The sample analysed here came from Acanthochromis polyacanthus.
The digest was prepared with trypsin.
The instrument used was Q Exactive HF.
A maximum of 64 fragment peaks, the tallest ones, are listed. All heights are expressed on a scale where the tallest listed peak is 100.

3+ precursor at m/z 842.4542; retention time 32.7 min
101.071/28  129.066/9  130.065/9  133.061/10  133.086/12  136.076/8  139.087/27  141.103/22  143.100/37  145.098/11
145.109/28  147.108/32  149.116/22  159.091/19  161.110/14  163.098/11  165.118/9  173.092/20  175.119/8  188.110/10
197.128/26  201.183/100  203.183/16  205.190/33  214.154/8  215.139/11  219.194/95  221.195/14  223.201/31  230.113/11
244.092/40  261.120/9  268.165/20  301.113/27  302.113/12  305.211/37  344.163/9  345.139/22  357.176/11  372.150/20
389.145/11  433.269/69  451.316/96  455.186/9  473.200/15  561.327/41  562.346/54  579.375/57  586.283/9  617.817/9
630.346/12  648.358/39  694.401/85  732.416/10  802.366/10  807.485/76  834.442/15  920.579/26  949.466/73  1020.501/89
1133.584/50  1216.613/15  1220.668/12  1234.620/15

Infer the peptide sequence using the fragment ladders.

The precursor's neutral mass is 2524.341 Da, given m/z 842.4542 and charge 3+.

y ladder from the C-terminus, baseline water + proton = 19.018:
y1 451.316: +432.298 = K(+304.21)
y2 579.375: +128.059 = Q
y3 694.401: +115.026 = D
y4 807.485: +113.084 = L/I
y? 1220.668: +413.183 = an unread stretch
Subtract the last y ion from the whole peptide (MH+): 1304.68 = an unread stretch

b ions, from the N-terminus, starting at a proton (1.007):
b1 433.269: +432.262 = Q with the terminal +304.21
b2 561.327: +128.058 = Q
b3 648.358: +87.031 = S
b4 834.442: +186.084 = W
b5 949.466: +115.024 = D
b6 1020.501: +71.035 = A
b7 1133.584: +113.083 = L/I

Between the cleavages of b 1133.584 and y 1220.668, by the precursor mass: 172.10 = possibly A + T

Sequence with mass gaps: (itraq8)-QQSWDAL[172.10 Da][413.183 Da]LDQK(itraq8). Read L as L or I.

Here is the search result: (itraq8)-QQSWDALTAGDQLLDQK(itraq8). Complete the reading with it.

TA accounts for the 172.10 gap (calc. 172.085).
GDQL accounts for the 413.183 gap (calc. 413.191).
Whole peptide: calculated 2524.338 Da, measured 2524.341.

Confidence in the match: 99%
Labelled peaks:
- Q immonium, 101.071
- int AG, 129.066
- int TA-CO, 145.098
- W immonium, 159.091
- int TA, 173.092
- int LT-H2O, 197.128
- int LT, 215.139
- int TAG, 230.113
- int DQ, 244.092
- int GDQ, 301.113
- int WD, 302.113
- tag ion, 305.211
- int TAGD, 345.139
- int DQL, 357.176
- int AGDQ, 372.150
- int SWD, 389.145
- b1, 433.269
- y1, 451.316
- b2, 561.327
- y2-NH3, 562.346
- y2, 579.375
- b3-H2O, 630.346
- b3, 648.358
- y3, 694.401
- y4, 807.485
- b4, 834.442
- b5, 949.466
- b6, 1020.501
- b7, 1133.584
- b8-H2O, 1216.613
- y8, 1220.668